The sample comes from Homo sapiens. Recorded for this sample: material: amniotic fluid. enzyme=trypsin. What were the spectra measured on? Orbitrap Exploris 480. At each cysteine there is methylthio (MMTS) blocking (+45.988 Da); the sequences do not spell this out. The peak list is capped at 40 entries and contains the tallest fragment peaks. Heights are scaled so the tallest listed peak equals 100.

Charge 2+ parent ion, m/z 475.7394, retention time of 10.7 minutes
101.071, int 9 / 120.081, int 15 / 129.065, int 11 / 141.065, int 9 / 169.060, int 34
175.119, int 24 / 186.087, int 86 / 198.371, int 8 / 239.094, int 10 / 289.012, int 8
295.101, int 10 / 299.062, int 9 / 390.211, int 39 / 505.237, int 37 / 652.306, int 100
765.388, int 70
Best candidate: GQIFDSQR
Confidence: 0.99
PTMs: none
Chemical formula: C40H63N13O14
Precursor error: +2.6 ppm
Share of listed intensity explained: 86%
Bonds covered: 5 of 7
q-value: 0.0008
Taxon: Homo sapiens
Precursor neutral mass: 949.464 Da
Peptide ends: one end was not made by the enzyme
Fragment matches: [(101.071, "Q immonium"), (120.081, "F immonium"), (169.060, "b2-NH3"), (175.119, "y1"), (186.087, "b2"), (390.211, "y3"), (505.237, "y4"), (652.306, "y5"), (765.388, "y6")]